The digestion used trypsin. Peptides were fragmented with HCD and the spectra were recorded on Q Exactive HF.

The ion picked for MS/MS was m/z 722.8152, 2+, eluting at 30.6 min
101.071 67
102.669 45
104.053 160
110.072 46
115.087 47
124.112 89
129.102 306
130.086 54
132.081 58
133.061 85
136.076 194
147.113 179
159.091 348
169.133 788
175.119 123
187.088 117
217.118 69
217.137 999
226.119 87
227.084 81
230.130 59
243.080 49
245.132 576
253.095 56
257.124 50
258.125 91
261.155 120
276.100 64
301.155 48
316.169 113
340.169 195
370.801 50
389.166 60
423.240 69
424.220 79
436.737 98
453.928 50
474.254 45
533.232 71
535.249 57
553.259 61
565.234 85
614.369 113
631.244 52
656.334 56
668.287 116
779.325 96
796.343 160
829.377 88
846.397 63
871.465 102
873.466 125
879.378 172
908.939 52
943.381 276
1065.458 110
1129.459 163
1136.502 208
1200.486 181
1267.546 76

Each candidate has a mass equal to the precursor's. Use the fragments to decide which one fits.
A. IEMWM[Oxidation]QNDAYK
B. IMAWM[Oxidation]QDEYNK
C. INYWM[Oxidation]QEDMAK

(B)

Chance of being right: 0.99
Matched peaks: {"y1": 147.11, "y2": 261.16, "y3": 424.22, "y4": 553.26, "y5": 668.29, "y6": 796.34, "y7": 943.38, "y8": 1129.46, "y8++": 565.23, "y9": 1200.49, "b2": 245.13, "b3": 316.17, "y1-H2O": 129.10, "y1-NH3": 130.09, "y4-H2O": 535.25, "y6-NH3": 779.33, "y7-CH4SO": 879.38, "y8-CH4SO": 1065.46, "y8-CH4SO++": 533.23, "y9-CH4SO": 1136.50, "y10-CH4SO": 1267.55, "a2": 217.14, "int AW-CO": 230.13, "int AW": 258.13, "int M[Oxidation]Q": 276.10, "int MAW": 389.17, "immonium Q": 101.07, "immonium M": 104.05, "immonium Y": 136.08, "immonium W": 159.09}